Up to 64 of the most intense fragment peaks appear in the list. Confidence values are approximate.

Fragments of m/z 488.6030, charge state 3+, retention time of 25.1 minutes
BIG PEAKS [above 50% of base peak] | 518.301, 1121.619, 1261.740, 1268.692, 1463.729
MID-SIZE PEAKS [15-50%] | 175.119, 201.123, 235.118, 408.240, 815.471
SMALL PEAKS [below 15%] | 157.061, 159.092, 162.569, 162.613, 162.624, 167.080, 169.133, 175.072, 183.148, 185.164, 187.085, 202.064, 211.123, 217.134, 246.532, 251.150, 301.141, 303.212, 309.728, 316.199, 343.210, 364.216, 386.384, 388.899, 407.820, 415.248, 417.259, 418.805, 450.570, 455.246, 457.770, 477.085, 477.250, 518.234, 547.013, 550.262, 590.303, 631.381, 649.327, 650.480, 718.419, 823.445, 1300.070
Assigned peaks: 175.072: a2, 175.119: y1, 303.212: y2, 316.199: y5++, 388.899: y10+++, 408.240: y7++, 417.259: y3, 457.770: y8++, 518.301: y4, 550.262: b5, 631.381: y5, 649.327: b6, 718.419: y6, 815.471: y7, 1261.740: y11
ID: SDPHLVPSITNKR (confidence 0.99)
PTMs: none | Formula: C63H106N20O20 | Theoretical neutral mass: 1462.7892 Da | Error: -1.4 ppm | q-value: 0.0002 | From protein: Cytochrome c oxidase subunit 5B, mitochondrial (LOC113054572, A0A6P6KUQ9) | Stretches of unproven order: S1-D2, H4-L5

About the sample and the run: Material from Carassius carassius was analysed. Recorded for this sample: material: brain; extract: phosphopeptides (TiO2 enrichment). Peptides were produced with trypsin as the protease. Recorded on Q Exactive.